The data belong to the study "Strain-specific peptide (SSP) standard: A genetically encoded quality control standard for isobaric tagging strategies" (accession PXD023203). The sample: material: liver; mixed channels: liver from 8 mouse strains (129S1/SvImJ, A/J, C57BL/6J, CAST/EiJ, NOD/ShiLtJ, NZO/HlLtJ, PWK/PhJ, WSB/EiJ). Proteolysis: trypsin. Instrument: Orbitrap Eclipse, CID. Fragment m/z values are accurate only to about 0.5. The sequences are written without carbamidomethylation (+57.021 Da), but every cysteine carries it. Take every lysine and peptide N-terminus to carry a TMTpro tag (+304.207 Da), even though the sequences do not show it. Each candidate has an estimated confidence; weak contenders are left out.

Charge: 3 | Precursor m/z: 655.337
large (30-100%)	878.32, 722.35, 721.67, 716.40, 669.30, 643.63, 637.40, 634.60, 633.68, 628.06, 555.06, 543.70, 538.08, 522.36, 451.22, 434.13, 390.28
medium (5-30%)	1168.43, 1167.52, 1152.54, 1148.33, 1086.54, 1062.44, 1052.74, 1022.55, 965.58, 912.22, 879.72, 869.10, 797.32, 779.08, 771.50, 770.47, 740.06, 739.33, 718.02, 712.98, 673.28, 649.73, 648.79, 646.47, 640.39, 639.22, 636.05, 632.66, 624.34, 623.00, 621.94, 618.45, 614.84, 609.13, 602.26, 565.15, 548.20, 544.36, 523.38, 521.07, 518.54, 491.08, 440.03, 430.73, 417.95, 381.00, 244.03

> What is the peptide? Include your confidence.
EPM(ox)TVSSDQM(ox)AK, probability 0.99

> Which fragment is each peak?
{"434.13": "b1", "451.22": "y1", "522.36": "y2", "523.38": "y2 iso1", "543.70": "y7²⁺", "643.63": "y9²⁺", "669.30": "y3", "712.98": "b10-H2O²⁺", "721.67": "b10²⁺", "797.32": "y4", "878.32": "b5", "912.22": "y5", "965.58": "b6", "1086.54": "y7", "1167.52": "b8"}

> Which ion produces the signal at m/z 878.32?
m/z 878.32 = b5; the first 5 residues (EPMTV), charge 1+.

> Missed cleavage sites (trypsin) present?
Zero.

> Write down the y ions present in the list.
y1, y2, y3, y4, y5, y7 and y9.

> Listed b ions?
b1, b5, b6, b8 and b10.